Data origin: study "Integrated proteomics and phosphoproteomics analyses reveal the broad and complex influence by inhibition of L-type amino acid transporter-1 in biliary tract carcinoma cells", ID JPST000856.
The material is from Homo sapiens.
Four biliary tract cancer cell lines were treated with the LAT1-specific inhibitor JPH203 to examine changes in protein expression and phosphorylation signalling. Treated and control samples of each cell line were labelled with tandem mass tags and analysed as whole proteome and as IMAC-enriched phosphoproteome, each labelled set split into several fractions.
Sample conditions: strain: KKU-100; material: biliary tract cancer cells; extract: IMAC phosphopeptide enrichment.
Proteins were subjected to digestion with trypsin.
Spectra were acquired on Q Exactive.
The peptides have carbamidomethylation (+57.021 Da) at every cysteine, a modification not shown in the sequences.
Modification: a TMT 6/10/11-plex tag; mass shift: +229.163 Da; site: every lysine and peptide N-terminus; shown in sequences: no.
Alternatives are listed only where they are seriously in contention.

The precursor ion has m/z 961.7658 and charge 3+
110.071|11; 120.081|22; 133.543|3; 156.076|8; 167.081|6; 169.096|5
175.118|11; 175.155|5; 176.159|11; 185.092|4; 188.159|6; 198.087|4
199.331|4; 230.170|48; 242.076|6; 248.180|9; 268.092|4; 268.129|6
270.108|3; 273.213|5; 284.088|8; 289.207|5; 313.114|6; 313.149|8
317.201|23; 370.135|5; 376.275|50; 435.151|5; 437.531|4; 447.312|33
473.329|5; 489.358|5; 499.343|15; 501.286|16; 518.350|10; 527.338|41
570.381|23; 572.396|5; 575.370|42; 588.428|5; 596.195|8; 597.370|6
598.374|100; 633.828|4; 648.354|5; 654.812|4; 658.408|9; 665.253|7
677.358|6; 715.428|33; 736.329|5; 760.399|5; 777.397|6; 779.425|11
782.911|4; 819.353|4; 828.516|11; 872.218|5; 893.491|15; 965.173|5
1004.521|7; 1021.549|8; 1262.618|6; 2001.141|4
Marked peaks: 376.275 (y1) | 447.312 (y2) | 518.350 (y3) | 575.370 (y4) | 779.425 (y6) | 317.201 (b1) | 527.338 (b3) | 598.374 (b4) | 658.408 (y5-CH4SO) | 715.428 (y6-CH4SO) | 828.516 (y7-CH4SO) | 893.491 (b7-H3PO4) | 1021.549 (b9-H3PO4) | 289.207 (a1) | 499.343 (a3) | 570.381 (a4) | 169.096 (int AP) | 435.151 (int FDGD) | 120.081 (imm(F)) | 230.170 (tag ion)
Potential peptides:
#1 SPLAPS(ph)EGAGS(ph)DVFDGDLGM(ox)GAAK, probable, 90%
Theoretical neutral mass: 2882.2852 Da | Error: -3.3 ppm | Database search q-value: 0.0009 | Protein: Receptor tyrosine-protein kinase erbB-2 (ERBB2, P04626) | Position in protein: 1073-1096 | Organism: Homo sapiens | Measured neutral mass: 2882.276 Da | Order taken from the database: P2-L3, P5-L18, G19-M20